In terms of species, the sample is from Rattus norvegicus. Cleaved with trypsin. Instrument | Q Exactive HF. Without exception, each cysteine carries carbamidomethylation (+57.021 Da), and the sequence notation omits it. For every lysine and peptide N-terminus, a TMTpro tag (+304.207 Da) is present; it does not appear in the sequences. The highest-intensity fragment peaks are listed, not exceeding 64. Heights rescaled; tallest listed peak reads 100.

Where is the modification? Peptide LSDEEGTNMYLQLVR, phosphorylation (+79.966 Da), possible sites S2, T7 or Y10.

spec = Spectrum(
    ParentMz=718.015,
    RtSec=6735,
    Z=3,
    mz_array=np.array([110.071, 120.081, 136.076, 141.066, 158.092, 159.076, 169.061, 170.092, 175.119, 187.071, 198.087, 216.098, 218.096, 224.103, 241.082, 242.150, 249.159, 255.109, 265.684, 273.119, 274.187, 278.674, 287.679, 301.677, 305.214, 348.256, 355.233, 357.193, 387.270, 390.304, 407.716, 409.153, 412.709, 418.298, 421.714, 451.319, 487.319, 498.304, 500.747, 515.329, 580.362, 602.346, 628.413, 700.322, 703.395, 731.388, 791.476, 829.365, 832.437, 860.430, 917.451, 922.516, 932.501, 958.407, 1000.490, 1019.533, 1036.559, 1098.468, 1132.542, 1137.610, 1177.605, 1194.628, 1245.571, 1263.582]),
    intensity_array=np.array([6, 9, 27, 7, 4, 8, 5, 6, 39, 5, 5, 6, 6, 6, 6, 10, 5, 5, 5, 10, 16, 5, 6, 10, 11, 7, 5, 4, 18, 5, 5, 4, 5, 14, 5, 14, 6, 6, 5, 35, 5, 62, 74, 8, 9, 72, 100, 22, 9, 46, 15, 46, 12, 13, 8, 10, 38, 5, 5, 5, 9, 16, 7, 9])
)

Site: S2. Peptide: LS[Phospho]DEEGTNMYLQLVR. When tested against b4 at 829.365, b5 at 958.407 and y10 at 1194.628, the placement at S2 holds and the placement at T7 does not. Modification at S2 explains y6 at 791.476, y7 at 922.516 and y8 at 1036.559; modification at Y10 does not.

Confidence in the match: confident
Assignments:
| m/z | ion |
|---|---|
| 136.076 | imm. Y |
| 141.066 | internal-GT-H2O |
| 158.092 | y1-NH3 |
| 159.076 | internal-GT |
| 169.061 | internal-EG-H2O |
| 175.119 | y1 |
| 187.071 | internal-EG |
| 198.087 | internal-TN-H2O |
| 216.098 | internal-TN |
| 242.150 | internal-LQ |
| 255.109 | internal-GTN-H2O |
| 273.119 | internal-GTN |
| 274.187 | y2 |
| 305.214 | intact tag |
| 355.233 | internal-LQL |
| 387.270 | y3 |
| 390.304 | a1 |
| 409.153 | internal-NMY |
| 418.298 | b1 |
| 487.319 | b2-H3PO4 |
| 498.304 | y4-NH3 |
| 515.329 | y4 |
| 602.346 | b3-H3PO4 |
| 628.413 | y5 |
| 700.322 | b3 |
| 731.388 | b4-H3PO4 |
| 791.476 | y6 |
| 829.365 | b4 |
| 860.430 | b5-H3PO4 |
| 917.451 | b6-H3PO4 |
| 922.516 | y7 |
| 958.407 | b5 |
| 1019.533 | y8-NH3 |
| 1036.559 | y8 |
| 1098.468 | b7-H2O |
| 1132.542 | b8-H3PO4 |
| 1137.610 | y9 |
| 1177.605 | y10-NH3 |
| 1194.628 | y10 |
| 1263.582 | b9-H3PO4 |